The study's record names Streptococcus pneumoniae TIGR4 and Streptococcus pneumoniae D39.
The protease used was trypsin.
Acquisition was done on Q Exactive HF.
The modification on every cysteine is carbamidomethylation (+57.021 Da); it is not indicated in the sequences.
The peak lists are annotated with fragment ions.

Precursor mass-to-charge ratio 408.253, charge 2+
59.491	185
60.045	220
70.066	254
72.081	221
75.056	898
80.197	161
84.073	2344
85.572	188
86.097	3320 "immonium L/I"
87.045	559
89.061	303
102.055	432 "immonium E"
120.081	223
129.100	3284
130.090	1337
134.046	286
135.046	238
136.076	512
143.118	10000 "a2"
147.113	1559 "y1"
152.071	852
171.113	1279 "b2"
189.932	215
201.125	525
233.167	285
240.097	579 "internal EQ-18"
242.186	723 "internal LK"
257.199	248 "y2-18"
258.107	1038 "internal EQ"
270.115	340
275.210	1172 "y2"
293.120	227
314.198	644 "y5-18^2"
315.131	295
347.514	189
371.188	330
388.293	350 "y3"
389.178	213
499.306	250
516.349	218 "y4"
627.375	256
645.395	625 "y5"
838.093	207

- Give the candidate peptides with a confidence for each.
  GIEQLKK, probability 99%

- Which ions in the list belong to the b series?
  b2.

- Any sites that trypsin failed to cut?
  1 altogether: after K6.